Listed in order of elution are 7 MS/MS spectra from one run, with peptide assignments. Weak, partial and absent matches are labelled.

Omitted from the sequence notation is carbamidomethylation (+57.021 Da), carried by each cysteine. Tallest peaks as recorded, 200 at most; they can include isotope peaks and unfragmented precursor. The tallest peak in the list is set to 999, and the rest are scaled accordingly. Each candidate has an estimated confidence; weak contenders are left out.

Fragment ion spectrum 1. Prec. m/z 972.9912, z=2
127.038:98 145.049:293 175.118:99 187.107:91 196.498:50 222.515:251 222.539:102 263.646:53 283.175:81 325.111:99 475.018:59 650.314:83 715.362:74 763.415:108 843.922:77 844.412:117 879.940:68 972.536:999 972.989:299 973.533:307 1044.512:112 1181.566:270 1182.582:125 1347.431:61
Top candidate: SVAPTGHLHTVEFHQQR as its M+1 isotope
Certainty: near certain, 99%
Identified fragments:
  175.118 y_1
  187.107 b_2
  650.314 b_7
  715.362 y_5
  763.415 b_8
  843.922 y_14(2+)
  844.412 y_6
  1044.512 y_8
  1181.566 y_9

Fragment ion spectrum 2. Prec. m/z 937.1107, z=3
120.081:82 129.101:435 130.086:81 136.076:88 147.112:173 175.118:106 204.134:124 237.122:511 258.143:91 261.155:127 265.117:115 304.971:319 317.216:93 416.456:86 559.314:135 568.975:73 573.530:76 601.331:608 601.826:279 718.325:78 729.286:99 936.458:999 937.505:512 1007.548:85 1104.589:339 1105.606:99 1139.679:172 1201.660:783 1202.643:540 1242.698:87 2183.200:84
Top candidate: TYSEGAHFSDSHSSLPPSTFLGAGLGGK as its M+2 isotope
Certainty: very likely, 90%
Identified fragments:
  120.081 immonium F
  129.101 y_1-H2O
  130.086 y_1-NH3
  136.076 immonium Y
  147.112 y_1
  204.134 y_2
  237.122 a_2
  261.155 y_3
  265.117 b_2
  559.314 y_7
  601.331 y_13(2+)
  601.826 y_13(2+)+i
  1007.548 y_11
  1104.589 y_12
  1201.660 y_13

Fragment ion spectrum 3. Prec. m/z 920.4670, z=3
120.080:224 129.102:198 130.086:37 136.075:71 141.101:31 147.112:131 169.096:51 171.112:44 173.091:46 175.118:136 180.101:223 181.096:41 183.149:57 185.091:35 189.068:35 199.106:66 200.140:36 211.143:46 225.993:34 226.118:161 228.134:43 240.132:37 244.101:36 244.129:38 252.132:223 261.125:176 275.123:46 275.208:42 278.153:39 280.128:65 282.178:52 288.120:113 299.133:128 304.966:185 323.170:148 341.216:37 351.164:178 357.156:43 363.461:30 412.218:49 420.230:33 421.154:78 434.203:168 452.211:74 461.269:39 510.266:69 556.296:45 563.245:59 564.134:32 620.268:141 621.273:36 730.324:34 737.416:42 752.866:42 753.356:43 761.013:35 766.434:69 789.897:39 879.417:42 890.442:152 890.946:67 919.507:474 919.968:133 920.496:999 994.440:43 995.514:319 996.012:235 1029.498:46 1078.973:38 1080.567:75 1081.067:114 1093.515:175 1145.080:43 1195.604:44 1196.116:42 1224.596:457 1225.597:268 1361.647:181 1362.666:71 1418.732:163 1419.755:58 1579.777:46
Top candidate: EPAATEGLPLPALHHPVFQQDSFTR as its M+1 isotope
Certainty: very likely, 90%
Identified fragments:
  120.080 immonium F
  175.118 y_1
  199.106 a_2
  226.118 internal AAT-H2O
  240.132 internal PAA
  244.129 internal AAT
  280.128 b_3-H2O
  282.178 internal LPA
  288.120 internal TEG
  351.164 b_4-H2O
  452.211 b_5-H2O
  510.266 y_4
  556.296 internal PALHH
  753.356 y_6
  890.442 y_15(2+)
  890.946 y_15(2+)+i
  995.514 y_17(2+)
  996.012 y_17(2+)+i
  1080.567 y_19(2+)
  1081.067 y_19(2+)+i
  1145.080 y_20(2+)
  1195.604 y_21(2+)
  1196.116 y_21(2+)+i
  1224.596 y_10
  1225.597 y_10+i
  1361.647 y_11

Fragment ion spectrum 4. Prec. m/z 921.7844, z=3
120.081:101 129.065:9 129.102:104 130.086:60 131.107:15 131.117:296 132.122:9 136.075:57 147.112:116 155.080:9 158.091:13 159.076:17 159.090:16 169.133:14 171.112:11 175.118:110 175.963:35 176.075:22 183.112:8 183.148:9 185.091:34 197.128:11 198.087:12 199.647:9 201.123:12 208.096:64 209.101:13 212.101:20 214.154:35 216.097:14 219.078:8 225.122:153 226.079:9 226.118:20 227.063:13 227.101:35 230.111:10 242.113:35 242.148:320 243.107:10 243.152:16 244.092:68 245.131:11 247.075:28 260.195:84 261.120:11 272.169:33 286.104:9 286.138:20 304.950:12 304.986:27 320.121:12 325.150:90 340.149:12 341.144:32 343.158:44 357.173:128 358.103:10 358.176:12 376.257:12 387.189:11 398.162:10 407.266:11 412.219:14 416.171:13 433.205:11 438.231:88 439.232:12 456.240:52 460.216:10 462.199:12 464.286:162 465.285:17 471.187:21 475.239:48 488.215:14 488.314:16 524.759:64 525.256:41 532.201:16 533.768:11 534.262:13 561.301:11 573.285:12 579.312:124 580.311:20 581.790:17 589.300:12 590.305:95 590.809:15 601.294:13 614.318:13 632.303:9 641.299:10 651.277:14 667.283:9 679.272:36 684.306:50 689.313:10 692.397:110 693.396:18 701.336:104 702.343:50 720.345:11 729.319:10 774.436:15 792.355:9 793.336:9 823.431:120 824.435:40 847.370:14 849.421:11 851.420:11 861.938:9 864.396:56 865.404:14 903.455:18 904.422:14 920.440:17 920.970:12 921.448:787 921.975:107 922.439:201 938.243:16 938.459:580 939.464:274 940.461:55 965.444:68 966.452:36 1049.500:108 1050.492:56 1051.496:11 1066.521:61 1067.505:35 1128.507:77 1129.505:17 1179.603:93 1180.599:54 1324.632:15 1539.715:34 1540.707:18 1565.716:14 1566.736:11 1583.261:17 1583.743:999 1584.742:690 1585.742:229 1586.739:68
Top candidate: YGRATYRGGLEGQSSISMTDPQFLK as its M+1 isotope
Certainty: toss-up, 40%
Identified fragments:
  120.081 immonium F
  129.102 y_1-H2O
  130.086 y_1-NH3
  136.075 immonium Y
  147.112 y_1
  260.195 y_2
  341.144 internal DPQ
  357.173 internal GGLE
  358.176 internal GGLE+i
  407.266 y_3
  488.215 internal DPQF
  524.759 y_9-H2O(2+)
  525.256 y_9-H2O(2+)+i
  533.768 y_9(2+)
  581.790 y_10-NH3(2+)
  590.305 y_10(2+)
  590.809 y_10(2+)+i
  632.303 b_12-H2O(2+)
  851.420 b_7-NH3
  921.448 precursor(3+)
  965.444 b_9-NH3
  966.452 b_9-NH3+i
  1049.500 y_9-NH3
  1066.521 y_9
  1179.603 y_10
  1180.599 y_10+i
  1583.743 b_15
  1584.742 b_15+i
  1585.742 b_15+2i
  1586.739 b_15+3i

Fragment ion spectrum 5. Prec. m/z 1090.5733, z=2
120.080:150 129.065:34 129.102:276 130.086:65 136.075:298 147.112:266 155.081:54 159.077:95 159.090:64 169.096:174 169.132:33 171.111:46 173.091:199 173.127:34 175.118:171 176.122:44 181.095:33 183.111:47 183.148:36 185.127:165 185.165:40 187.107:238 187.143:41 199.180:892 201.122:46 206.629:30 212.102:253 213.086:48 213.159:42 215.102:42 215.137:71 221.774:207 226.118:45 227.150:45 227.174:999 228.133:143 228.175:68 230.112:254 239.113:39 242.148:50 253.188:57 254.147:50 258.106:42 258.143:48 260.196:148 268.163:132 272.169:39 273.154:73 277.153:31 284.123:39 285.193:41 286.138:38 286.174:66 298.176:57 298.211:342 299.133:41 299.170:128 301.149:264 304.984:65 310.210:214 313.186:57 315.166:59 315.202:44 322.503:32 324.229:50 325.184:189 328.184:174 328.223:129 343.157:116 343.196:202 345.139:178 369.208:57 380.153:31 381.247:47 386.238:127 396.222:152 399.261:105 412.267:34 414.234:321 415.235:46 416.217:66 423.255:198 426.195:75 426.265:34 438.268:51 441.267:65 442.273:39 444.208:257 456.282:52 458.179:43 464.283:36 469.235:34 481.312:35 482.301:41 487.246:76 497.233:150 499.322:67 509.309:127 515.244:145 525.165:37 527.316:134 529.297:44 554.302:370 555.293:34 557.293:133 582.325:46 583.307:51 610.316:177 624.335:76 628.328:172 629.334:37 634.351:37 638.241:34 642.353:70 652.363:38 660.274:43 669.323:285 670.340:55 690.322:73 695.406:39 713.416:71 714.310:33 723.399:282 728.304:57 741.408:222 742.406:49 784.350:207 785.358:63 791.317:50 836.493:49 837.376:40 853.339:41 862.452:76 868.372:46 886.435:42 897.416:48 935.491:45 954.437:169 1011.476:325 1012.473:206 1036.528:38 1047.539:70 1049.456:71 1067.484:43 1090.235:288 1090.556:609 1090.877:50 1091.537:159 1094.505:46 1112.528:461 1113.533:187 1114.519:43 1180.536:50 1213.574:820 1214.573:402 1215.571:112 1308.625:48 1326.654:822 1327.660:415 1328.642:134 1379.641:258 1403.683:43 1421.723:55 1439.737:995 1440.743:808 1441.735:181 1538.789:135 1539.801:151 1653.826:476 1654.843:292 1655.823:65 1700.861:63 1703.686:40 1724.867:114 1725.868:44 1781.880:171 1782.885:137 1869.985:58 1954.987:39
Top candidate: ILATGAN(+0.98)VILTTGGIDDMYLK
Certainty: near certain, 98%
Identified fragments:
  129.065 internal GA
  129.102 y_1-H2O
  130.086 y_1-NH3
  136.075 immonium Y
  147.112 y_1
  155.081 internal AT-H2O
  159.077 internal TG
  171.111 internal GI
  173.091 internal AT
  185.127 internal LA
  185.165 internal VI-CO
  187.107 internal N(+0.98)V-CO
  187.143 internal LT-CO
  199.180 a_2
  212.102 internal ATG-H2O
  213.159 internal VI
  215.102 internal N(+0.98)V
  215.137 internal LT
  227.174 b_2
  228.133 internal GGI
  228.175 b_2+i
  230.112 internal ATG
  260.196 y_2
  268.163 internal LAT-H2O
  277.153 internal YL
  286.138 internal AN(+0.98)V
  286.174 internal LAT
  298.211 b_3
  301.149 internal ATGA
  310.210 internal ILT-H2O
  328.184 internal N(+0.98)VI
  328.223 internal ILT
  343.157 internal GAN(+0.98)V
  343.196 internal LATG
  345.139 internal TGAN(+0.98)
  381.247 b_4-H2O
  399.261 b_4
  423.255 y_3
  438.268 b_5-H2O
  441.267 internal N(+0.98)VIL
  442.273 internal N(+0.98)VIL+i
  456.282 b_5
  499.322 a_6
  509.309 b_6-H2O
  525.165 internal DDMY
  527.316 b_6
  554.302 y_4
  624.335 b_7-H2O
  669.323 y_5
  713.416 a_8
  723.399 b_8-H2O
  741.408 b_8
  742.406 b_8+i
  784.350 y_6
  785.358 y_6+i
  836.493 b_9-H2O
  1011.476 y_9
  1012.473 y_9+i
  1094.505 y_10-H2O
  1112.528 y_10
  1113.533 y_10+i
  1213.574 y_11
  1214.573 y_11+i
  1215.571 y_11+2i
  1308.625 y_12-H2O
  1326.654 y_12
  1327.660 y_12+i
  1421.723 y_13-H2O
  1439.737 y_13
  1440.743 y_13+i
  1441.735 y_13+2i
  1538.789 y_14
  1539.801 y_14+i
  1653.826 y_15
  1654.843 y_15+i
  1724.867 y_16
  1725.868 y_16+i
  1781.880 y_17
  1782.885 y_17+i

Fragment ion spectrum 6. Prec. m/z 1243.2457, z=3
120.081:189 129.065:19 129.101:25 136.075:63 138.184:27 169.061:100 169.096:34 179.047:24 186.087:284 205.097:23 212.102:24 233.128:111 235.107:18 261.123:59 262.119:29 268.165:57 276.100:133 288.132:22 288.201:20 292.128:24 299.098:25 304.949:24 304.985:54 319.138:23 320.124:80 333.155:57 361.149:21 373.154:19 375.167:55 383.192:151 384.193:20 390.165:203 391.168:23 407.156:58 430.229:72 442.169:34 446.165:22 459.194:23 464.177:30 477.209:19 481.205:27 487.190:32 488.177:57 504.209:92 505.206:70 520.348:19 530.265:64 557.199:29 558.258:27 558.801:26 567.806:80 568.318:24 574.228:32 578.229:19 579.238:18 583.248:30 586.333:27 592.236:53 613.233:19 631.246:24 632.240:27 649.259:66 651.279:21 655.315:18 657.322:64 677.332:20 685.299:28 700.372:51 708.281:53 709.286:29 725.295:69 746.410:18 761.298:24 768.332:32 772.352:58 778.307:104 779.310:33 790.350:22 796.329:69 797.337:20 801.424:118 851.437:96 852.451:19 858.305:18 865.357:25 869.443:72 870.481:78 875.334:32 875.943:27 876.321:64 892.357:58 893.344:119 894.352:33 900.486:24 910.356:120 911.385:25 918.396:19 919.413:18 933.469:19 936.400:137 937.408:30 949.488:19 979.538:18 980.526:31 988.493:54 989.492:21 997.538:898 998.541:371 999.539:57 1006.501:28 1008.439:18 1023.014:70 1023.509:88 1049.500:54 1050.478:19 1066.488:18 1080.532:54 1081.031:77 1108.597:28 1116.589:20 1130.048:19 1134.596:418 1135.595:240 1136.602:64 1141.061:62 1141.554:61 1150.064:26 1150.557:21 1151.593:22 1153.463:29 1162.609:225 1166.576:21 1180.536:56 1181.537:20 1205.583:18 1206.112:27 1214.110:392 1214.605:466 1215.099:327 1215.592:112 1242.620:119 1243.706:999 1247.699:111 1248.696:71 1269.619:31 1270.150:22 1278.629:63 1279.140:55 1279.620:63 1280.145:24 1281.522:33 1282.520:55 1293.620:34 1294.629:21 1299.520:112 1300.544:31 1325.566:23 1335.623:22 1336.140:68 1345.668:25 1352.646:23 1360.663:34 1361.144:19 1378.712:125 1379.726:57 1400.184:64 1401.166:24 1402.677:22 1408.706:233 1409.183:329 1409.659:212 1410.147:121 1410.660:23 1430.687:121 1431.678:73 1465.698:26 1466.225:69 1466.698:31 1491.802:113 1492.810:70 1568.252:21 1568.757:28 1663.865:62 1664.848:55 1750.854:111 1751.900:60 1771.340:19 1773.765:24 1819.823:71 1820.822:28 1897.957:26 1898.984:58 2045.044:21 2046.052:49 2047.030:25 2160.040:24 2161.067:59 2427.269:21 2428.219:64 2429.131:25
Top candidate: GQFGDSGFNPYEPAVDFFSGDIMIHPVTNRPADK as its M+2 isotope
Certainty: near certain, 99%
Identified fragments:
  120.081 immonium F
  129.101 y_1-H2O
  136.075 immonium Y
  169.061 b_2-NH3
  169.096 internal PA
  186.087 b_2
  205.097 internal FG
  212.102 internal NP
  233.128 internal PY-CO
  235.107 internal FS
  261.123 internal PY
  262.119 internal FN
  268.165 internal PAV
  292.128 internal SGF
  319.138 internal GFN
  320.124 internal FGD
  333.155 b_3
  373.154 b_4-NH3
  375.167 internal NPY
  383.192 internal PAVD
  384.193 internal PAVD+i
  390.165 internal PYE
  391.168 internal PYE+i
  407.156 internal FGDS
  430.229 y_4
  477.209 a_5
  487.190 b_5-H2O
  488.177 b_5-NH3
  504.209 internal NPYE
  505.206 b_5
  558.258 internal PYEPA
  558.801 y_10-H2O(2+)
  567.806 y_10(2+)
  568.318 y_5-H2O
  574.228 b_6-H2O
  586.333 y_5
  592.236 b_6
  631.246 b_7-H2O
  632.240 b_7-NH3
  649.259 b_7
  657.322 internal PYEPAV
  677.332 internal PAVDFF
  700.372 y_6
  746.410 y_13(2+)
  768.332 a_8
  778.307 b_8-H2O
  779.310 b_8-H2O+i
  796.329 b_8
  797.337 b_8+i
  801.424 y_7
  875.943 y_16(2+)
  892.357 b_9-H2O
  893.344 b_9-NH3
  894.352 b_9-NH3+i
  900.486 y_8
  910.356 b_9
  949.488 y_17(2+)
  979.538 y_9-H2O
  980.526 y_9-NH3
  997.538 y_9
  998.541 y_9+i
  999.539 y_9+2i
  1023.014 y_18(2+)
  1023.509 y_18(2+)+i
  1080.532 y_19(2+)
  1081.031 y_19(2+)+i
  1116.589 y_10-H2O
  1130.048 y_20(2+)
  1134.596 y_10
  1135.595 y_10+i
  1136.602 y_10+2i
  1153.463 b_11-NH3
  1205.583 y_22-NH3(2+)
  1214.110 y_22(2+)
  1214.605 y_22(2+)+i
  1215.099 y_22(2+)+2i
  1215.592 y_22(2+)+3i
  1247.699 y_11
  1248.696 y_11+i
  1269.619 y_23-H2O(2+)
  1278.629 y_23(2+)
  1279.140 y_23(2+)+i
  1281.522 b_12-H2O
  1282.520 b_12-NH3
  1299.520 b_12
  1378.712 y_12
  1379.726 y_12+i
  1400.184 y_25-NH3(2+)
  1408.706 y_25(2+)
  1465.698 y_26(2+)
  1491.802 y_13
  1492.810 y_13+i
  1663.865 y_15
  1750.854 y_16
  1897.957 y_17
  2045.044 y_18
  2046.052 y_18+i
  2160.040 y_19

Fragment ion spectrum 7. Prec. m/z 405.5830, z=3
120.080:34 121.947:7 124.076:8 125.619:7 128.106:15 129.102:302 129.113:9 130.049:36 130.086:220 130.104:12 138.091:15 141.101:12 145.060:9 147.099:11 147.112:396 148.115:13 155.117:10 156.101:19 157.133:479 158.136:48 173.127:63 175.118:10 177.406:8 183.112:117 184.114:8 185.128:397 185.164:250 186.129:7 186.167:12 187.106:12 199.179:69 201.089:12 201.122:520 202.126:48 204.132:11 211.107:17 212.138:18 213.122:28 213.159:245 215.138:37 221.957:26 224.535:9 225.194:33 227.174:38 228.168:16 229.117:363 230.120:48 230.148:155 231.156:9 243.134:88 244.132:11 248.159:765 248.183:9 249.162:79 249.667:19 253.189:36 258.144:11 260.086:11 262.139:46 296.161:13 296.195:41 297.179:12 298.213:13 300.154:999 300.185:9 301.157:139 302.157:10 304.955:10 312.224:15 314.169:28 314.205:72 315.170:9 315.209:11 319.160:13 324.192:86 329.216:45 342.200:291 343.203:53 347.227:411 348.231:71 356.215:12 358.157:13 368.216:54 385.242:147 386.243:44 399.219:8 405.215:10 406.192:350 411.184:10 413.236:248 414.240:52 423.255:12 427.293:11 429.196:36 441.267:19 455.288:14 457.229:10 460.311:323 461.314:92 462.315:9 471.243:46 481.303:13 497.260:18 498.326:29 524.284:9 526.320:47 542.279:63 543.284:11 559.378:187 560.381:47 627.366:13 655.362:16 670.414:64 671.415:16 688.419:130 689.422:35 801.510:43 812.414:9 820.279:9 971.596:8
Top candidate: ALDLIEVLVTK as its M+1 isotope
Certainty: near certain, 99%
Identified fragments:
  129.102 y_1-H2O
  130.086 y_1-NH3
  147.112 y_1
  148.115 y_1+i
  157.133 a_2
  158.136 a_2+i
  173.127 internal VT-CO
  183.112 internal VT-H2O
  184.114 internal VT-H2O+i
  185.128 b_2
  185.164 internal VL-CO
  186.129 b_2+i
  186.167 internal VL-CO+i
  199.179 internal LI-CO
  201.122 internal VT
  202.126 internal VT+i
  213.159 internal VL
  215.138 internal IE-CO
  227.174 internal LI
  229.117 internal LD
  230.120 internal LD+i
  230.148 y_2-H2O
  243.134 internal IE
  248.159 y_2
  249.162 y_2+i
  296.195 internal LVT-H2O
  300.154 b_3
  301.157 b_3+i
  312.224 internal VLV
  314.205 internal LVT
  315.209 internal LVT+i
  329.216 y_3-H2O
  342.200 internal LDL
  343.203 internal LDL+i
  347.227 y_3
  348.231 y_3+i
  356.215 internal LIE
  385.242 a_4
  386.243 a_4+i
  413.236 b_4
  414.240 b_4+i
  441.267 internal EVLV
  455.288 internal LDLI
  460.311 y_4
  461.314 y_4+i
  462.315 y_4+2i
  471.243 internal DLIE
  498.326 a_5
  526.320 b_5
  559.378 y_5
  560.381 y_5+i
  627.366 a_6
  655.362 b_6
  670.414 y_6-H2O
  671.415 y_6-H2O+i
  688.419 y_6
  689.422 y_6+i
  801.510 y_7

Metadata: The biological material was derived from Mus musculus. The sample: material: male germ cells; fraction: fraction 3. The protease here was trypsin. MS/MS on Q Exactive HF, fragmentation by HCD.